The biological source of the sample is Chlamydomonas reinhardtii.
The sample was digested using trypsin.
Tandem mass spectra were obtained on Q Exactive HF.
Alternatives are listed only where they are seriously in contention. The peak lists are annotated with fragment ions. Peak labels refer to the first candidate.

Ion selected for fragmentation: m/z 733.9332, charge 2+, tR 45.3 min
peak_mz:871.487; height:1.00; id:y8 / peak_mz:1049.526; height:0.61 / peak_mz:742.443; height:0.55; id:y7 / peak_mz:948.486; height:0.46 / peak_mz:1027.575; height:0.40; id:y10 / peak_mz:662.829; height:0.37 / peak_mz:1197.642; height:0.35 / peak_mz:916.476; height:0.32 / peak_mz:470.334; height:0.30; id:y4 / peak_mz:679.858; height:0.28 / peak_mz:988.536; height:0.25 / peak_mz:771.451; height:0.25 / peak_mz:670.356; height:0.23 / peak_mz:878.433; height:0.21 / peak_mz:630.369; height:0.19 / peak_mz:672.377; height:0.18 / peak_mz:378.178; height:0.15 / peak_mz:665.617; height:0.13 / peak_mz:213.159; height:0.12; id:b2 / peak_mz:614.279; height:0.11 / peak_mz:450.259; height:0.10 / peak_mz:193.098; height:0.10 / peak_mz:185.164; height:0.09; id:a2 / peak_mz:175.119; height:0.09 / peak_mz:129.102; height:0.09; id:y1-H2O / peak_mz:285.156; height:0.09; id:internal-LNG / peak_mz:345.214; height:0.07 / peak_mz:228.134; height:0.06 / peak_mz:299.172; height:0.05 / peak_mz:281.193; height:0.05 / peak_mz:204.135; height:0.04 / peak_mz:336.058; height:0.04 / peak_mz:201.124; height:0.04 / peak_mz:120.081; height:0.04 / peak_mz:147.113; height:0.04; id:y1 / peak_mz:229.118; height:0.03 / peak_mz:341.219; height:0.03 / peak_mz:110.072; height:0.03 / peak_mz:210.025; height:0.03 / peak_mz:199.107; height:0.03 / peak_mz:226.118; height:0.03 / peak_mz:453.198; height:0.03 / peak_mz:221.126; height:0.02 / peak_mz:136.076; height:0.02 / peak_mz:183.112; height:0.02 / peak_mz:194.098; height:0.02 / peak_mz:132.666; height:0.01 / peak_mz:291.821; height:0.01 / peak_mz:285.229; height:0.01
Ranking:
  LVLNGVEGQSPLIK (probable)
PTMs: none; Chemical formula: C66H115N17O20; Monoisotopic mass: 1465.8504 Da; Error: +1.0 ppm; Matched intensity: 34%; Bond coverage: 6 of 13; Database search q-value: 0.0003; Neutral mass: 1465.852 Da; Residues whose order the peaks leave open: L1-V2, L3-N4, G5-V6, G8-S10, P11-I13